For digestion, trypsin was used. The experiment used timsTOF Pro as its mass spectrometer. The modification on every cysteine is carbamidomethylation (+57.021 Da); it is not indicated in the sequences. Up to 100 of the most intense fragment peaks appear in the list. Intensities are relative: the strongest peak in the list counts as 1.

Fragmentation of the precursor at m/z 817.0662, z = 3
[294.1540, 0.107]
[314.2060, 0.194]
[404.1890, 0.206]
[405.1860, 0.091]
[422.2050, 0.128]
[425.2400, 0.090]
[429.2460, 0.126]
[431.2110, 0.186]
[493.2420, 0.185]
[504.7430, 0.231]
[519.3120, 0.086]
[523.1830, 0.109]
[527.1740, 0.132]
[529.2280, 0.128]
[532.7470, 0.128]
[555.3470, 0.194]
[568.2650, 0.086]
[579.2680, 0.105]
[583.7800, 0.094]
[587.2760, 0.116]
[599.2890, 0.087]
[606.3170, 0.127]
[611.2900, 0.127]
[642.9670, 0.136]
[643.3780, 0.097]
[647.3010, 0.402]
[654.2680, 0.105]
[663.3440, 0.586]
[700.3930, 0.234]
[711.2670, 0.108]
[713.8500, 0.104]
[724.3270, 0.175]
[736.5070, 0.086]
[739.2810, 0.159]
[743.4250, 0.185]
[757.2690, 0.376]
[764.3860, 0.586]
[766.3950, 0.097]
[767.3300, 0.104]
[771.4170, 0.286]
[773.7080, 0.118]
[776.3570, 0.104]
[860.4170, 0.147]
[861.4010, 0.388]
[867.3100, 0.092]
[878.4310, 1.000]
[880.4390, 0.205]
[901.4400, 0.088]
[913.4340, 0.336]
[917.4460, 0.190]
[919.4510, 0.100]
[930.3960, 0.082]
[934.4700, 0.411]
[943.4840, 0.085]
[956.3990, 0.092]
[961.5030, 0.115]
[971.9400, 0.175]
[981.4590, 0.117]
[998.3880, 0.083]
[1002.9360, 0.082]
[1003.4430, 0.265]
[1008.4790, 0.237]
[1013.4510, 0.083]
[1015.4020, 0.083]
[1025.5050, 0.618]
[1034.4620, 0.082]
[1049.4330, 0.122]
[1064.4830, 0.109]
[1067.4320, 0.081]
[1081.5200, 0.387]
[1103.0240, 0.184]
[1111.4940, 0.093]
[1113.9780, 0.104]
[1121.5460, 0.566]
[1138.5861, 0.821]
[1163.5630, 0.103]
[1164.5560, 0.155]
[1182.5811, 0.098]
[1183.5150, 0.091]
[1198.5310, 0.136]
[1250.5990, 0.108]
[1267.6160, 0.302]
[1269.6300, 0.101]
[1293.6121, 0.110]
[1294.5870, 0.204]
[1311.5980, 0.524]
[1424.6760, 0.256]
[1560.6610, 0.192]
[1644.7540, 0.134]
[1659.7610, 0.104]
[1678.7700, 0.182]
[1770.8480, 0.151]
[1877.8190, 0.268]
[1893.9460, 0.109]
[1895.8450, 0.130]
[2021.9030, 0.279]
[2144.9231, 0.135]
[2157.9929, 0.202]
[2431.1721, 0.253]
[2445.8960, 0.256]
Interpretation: LISLQSEYM[+15.9949]TELFNTGIAQM[+15.9949]K
How sure: 0.99
Lower-ranked matches: none found
Calculated monoisotopic mass: 2448.1916 Da
Precursor error: -6.1 ppm
Neutral mass: 2448.177 Da
Residues the ladder does not order: L1-S3, L4-Q5, S6-E7, Q19-K21
Fragment matches:
mz,ion
422.21,y3
493.24,y4
606.32,y5
663.34,y6
764.39,y7
878.43,y8
1025.51,y9
1138.59,y10
1267.62,y11
1678.77,y14
314.21,b3
555.35,b5
771.42,b7
934.47,b8
1081.52,b9
1182.58,b10
1311.60,b11
1424.68,b12
405.19,y3-NH3
429.25,y4-CH4SO
700.39,y7-CH4SO
860.42,y8-H2O
861.40,y8-NH3
431.21,y8-NH3(2+)
961.50,y9-CH4SO
1008.48,y9-NH3
504.74,y9-NH3(2+)
1121.55,y10-NH3
1250.60,y11-NH3
1877.82,y16-NH3
1002.94,y17-H2O(2+)
1003.44,y17-NH3(2+)
1103.02,y19-H2O(2+)
917.45,b8-NH3
1064.48,b9-NH3
1164.56,b10-H2O
1293.61,b11-H2O
1294.59,b11-NH3
743.43,a7
527.17,SEYM[+15.9949] internal